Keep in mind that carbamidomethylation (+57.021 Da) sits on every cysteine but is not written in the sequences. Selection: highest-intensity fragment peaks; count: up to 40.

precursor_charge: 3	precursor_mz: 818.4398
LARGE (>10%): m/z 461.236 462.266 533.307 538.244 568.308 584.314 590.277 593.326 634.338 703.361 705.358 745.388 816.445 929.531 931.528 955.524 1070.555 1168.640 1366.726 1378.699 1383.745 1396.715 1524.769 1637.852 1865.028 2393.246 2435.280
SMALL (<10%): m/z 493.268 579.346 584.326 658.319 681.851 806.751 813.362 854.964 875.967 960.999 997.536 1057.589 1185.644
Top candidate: KAVYAPDPLDPTQQILIEEGQK
ID confidence: near certain
PTMs: none | Formula: C110H177N27O36 | Monoisotopic mass: 2452.2850 Da | From protein: DUF3078 domain-containing protein (Fjoh_1522, A5FJS1) | Protein positions: 204-225 | Observed mass: 2452.298 Da
Annotation: y4 at 461.236; b4 at 462.266; b5 at 533.307; int(PTQQI) at 568.308; y10-H2O^2 at 584.326; y5 at 590.277; y10^2 at 593.326; y6 at 703.361; b7 at 745.388; y7 at 816.445; y15^2 at 854.964; b16^2 at 875.967; y8 at 929.531; b9 at 955.524; y17^2 at 960.999; y9 at 1057.589; b10 at 1070.555; y10 at 1185.644; y12-NH3 at 1366.726; b13-H2O at 1378.699; y12 at 1383.745; b13 at 1396.715; b14 at 1524.769; b15 at 1637.852

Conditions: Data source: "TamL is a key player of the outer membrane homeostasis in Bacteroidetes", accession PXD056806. The biological material was derived from Flavobacterium johnsoniae. The enzyme used for digestion was trypsin. Instrument = timsTOF Pro.